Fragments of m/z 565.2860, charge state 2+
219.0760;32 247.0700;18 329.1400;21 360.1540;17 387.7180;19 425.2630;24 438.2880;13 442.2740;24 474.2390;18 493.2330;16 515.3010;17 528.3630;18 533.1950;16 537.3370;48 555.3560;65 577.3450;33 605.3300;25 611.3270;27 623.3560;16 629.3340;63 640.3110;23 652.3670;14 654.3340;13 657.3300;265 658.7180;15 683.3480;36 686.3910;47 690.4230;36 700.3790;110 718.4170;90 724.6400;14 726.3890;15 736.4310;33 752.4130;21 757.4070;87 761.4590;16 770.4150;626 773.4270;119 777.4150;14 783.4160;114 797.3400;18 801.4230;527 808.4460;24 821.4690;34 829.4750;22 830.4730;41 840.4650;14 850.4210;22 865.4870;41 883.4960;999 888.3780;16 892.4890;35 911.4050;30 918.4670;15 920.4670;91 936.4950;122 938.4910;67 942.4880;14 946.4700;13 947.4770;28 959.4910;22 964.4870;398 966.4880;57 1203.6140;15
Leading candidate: DMLLRATYF [confident]
Modifications: none; Bonds covered: 7 of 8; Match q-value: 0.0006; Observed mass: 1128.557 Da
What each peak is: 329.1400 is y2, 657.3300 is y5, 770.4150 is y6, 883.4960 is y7, 247.0700 is b2, 360.1540 is b3, 629.3340 is b5, 700.3790 is b6, 801.4230 is b7, 964.4870 is b8, 640.3110 is y5-NH3, 752.4130 is y6-H2O, 865.4870 is y7-H2O, 611.3270 is b5-H2O, 683.3480 is b6-NH3, 783.4160 is b7-H2O, 946.4700 is b8-H2O, 947.4770 is b8-NH3, 474.2390 is b8-NH3(2+), 219.0760 is a2, 773.4270 is a7, 936.4950 is a8, 442.2740 is int LRAT

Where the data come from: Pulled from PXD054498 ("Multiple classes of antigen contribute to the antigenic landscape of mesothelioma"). The specimen is from Homo sapiens. Sample details: material: pleural effusion cells; clinical group: epithelioid malignant pleural mesothelioma; extract: HLA class I peptides (W6/32 immunoprecipitation). No enzymatic digestion preceded the measurement of these peptides. Tandem mass spectra were obtained on Bruker Daltonics timsTOF series.